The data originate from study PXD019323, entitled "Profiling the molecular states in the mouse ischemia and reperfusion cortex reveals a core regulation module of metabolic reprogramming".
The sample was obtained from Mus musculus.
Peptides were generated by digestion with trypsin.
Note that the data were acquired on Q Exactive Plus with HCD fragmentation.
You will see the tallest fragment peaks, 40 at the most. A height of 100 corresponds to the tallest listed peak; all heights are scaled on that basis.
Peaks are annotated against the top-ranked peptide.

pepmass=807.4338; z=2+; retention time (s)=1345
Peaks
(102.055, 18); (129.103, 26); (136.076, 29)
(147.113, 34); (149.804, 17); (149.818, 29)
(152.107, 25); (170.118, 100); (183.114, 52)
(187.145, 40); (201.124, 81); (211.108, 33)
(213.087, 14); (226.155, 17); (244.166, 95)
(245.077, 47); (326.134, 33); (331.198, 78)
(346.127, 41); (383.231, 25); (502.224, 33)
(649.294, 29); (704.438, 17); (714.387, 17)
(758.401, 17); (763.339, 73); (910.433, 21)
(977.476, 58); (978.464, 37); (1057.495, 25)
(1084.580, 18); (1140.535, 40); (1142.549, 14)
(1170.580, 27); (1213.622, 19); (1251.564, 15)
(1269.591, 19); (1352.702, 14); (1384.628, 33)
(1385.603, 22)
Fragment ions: y1 +K at 147.113, y2 +P at 244.166, y3 +S at 331.198, y6 +FLI at 704.438, y9 +QDH at 1084.580, y10 +E at 1213.622, y11++ +K(+86.04) at 714.387, b7 at 910.433, b8 +F at 1057.495, b9 +L at 1170.580, y1-H2O at 129.103, y2-H2O at 226.155, b3-H2O at 383.231, imm E at 102.055
Peptide candidates:
  VSK(+86.04)EQDHFLISPK (confidence 90%)
Modifications: hydroxyisobutyrylation on K3 | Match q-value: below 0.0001 | Protein: Beta-adducin (Add2, Q9QYB8) | Organism: Mus musculus | Precursor neutral mass: 1612.853 Da